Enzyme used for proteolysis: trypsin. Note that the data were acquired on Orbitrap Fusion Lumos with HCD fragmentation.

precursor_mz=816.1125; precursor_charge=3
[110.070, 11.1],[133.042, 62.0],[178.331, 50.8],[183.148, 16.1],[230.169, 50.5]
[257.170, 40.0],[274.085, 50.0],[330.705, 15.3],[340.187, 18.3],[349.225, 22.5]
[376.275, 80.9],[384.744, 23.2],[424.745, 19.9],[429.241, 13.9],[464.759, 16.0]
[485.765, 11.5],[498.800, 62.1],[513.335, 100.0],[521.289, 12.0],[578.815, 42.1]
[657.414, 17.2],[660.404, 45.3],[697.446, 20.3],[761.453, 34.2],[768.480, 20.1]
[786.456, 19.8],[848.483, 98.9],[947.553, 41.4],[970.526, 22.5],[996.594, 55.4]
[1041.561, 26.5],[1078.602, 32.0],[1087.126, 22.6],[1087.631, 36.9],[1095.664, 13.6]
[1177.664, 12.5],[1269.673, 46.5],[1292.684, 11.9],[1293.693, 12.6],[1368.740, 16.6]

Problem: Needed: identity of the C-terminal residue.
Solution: Lysine, K.

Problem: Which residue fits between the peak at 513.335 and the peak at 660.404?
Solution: Between the peaks lies a gap of 147.069, matching phenylalanine (F), for which the residue mass is 147.068.

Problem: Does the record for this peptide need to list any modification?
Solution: Reportable modification: yes; acetylation on the N-terminus, carbamidomethylation on C2, a TMT 6/10/11-plex tag on K6 and a TMT 6/10/11-plex tag on K17.

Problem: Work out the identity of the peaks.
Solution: {"110.070": "imm H", "133.042": "imm C(cam)", "230.169": "intact tag", "257.170": "y2++", "274.085": "b2", "330.705": "y3++", "340.187": "int PLE", "376.275": "y1", "424.745": "y5++", "485.765": "b6++", "513.335": "y2", "521.289": "b7++", "657.414": "int K[TMT6plex]ALD", "660.404": "y3", "697.446": "int PLEK[TMT6plex]", "761.453": "y4", "768.480": "int PLEK[TMT6plex]A", "848.483": "y5", "947.553": "y6", "970.526": "b6", "1041.561": "b7", "1078.602": "y7", "1087.126": "y15++", "1087.631": "y15++ isotope", "1177.664": "y8", "1269.673": "b9", "1292.684": "y9", "1293.693": "y9 isotope", "1368.740": "b10"}

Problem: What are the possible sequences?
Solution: [Acetyl]-AC[Carbamidomethyl]PLEK[TMT6plex]ALDVMVSTFHK[TMT6plex]
How sure: 99%